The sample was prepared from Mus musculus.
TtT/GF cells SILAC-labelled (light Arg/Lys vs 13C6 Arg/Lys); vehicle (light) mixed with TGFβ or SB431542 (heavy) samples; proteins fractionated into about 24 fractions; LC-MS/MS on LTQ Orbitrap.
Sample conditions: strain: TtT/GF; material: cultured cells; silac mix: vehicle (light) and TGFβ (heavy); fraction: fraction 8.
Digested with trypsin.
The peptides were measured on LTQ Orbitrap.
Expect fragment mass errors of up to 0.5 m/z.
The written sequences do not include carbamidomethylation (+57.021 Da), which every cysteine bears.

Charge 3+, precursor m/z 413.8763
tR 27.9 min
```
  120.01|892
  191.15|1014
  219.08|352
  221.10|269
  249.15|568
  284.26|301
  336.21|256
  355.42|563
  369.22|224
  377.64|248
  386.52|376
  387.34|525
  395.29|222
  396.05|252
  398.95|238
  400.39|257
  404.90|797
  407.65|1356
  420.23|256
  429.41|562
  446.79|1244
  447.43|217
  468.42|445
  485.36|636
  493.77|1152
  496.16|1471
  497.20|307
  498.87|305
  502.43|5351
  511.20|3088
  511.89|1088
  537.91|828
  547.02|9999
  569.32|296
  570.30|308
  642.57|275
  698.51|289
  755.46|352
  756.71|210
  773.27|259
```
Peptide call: FAEHGETLAMK(+6) (prob. 99%)
Mods: a heavy SILAC label on K11
Elemental formula: C48[13C]6H84N14O17S
Calculated monoisotopic mass: 1238.6061 Da
Intensity explained: 65%
Bond coverage: 9 of 10
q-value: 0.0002
Measured neutral mass: 1238.607 Da
Order taken from the database: M10-K11
Fragment matches:
- a(2), 191.15
- y(2), 284.26
- b(6)^2, 336.21
- y(3), 355.42
- y(8)^2, 446.79
- y(4), 468.42
- b(4), 485.36
- y(9)-H2O^2, 502.43
- y(9)^2, 511.20
- y(10)-H2O^2, 537.91
- y(10)^2, 547.02
- y(6), 698.51
- y(7), 755.46